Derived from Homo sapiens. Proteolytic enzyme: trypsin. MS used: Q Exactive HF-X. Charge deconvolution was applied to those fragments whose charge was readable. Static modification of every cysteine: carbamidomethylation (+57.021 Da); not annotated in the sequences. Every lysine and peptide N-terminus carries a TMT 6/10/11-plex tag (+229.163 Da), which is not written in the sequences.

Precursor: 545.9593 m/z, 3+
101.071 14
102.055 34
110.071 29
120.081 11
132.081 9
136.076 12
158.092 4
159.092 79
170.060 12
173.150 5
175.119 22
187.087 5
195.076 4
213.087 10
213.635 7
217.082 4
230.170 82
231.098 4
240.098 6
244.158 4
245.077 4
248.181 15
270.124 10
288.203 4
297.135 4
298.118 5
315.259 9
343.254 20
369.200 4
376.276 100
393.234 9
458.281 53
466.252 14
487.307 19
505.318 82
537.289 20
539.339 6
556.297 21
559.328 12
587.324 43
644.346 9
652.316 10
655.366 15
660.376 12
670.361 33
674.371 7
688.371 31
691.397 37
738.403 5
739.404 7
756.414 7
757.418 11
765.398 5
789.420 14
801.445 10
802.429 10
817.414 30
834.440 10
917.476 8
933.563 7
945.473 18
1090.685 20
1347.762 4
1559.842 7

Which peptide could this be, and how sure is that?
LDETEQWEK - almost certain, 99%

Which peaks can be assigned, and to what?
y1: 376.276
y2: 505.318
y3: 691.397
b1: 343.254
b2: 458.281
b3: 587.324
b4: 688.371
b5: 817.414
b6: 945.473
y2-H2O: 487.307
y2-H2O(2+): 244.158
y3-NH3: 674.371
y4-H2O: 801.445
y4-NH3: 802.429
b4-H2O: 670.361
a1: 315.259
a3: 559.328
a4: 660.376
a5: 789.420
a6: 917.476
internal-ET-H2O: 213.087
internal-DE-CO: 217.082
internal-ET: 231.098
internal-DE: 245.077
immonium Q: 101.071
immonium E: 102.055
immonium W: 159.092
cleaved tag: 230.170

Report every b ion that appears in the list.
b1, b2, b3, b4, b5 and b6.

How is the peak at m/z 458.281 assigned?
m/z 458.281 is labelled b2, which refers to the first 2 residues (LD), charge 1+.